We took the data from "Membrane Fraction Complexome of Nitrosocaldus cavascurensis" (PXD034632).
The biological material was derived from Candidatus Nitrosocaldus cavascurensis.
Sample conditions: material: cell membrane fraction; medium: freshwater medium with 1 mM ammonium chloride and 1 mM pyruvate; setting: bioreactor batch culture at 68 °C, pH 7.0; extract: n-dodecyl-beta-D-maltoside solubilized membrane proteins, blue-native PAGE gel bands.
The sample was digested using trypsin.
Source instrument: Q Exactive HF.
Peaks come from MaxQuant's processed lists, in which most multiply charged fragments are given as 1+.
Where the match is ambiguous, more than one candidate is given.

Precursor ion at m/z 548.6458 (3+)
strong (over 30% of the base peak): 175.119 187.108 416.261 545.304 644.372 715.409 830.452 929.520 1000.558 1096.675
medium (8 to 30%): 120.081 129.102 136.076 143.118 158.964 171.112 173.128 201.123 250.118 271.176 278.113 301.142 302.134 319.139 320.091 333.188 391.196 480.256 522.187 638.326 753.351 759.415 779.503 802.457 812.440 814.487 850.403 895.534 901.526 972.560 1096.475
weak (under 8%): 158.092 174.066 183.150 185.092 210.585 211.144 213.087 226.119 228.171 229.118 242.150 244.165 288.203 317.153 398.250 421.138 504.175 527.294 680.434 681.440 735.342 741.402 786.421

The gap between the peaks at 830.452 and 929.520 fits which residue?
Spacing 99.068 -> valine (V), residue mass 99.068.

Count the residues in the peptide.
Residues: 15.

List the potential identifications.
* LQRPYTAVAVEGALR (confidence 99%)

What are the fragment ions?
175.119 (y1) | 288.203 (y2) | 416.261 (y4) | 545.304 (y5) | 644.372 (y6) | 715.409 (y7) | 242.150 (b2) | 398.250 (b3) | 759.415 (b6) | 830.452 (b7) | 929.520 (b8) | 1000.558 (b9) | 158.092 (y1-NH3) | 271.176 (y2-NH3) | 527.294 (y5-H2O) | 741.402 (b6-H2O) | 812.440 (b7-H2O) | 802.457 (a7) | 901.526 (a8) | 972.560 (a9) | 143.118 (AV-CO internal) | 171.112 (AV internal) | 201.123 (VE-CO internal) | 229.118 (VE internal) | 136.076 (imm Y)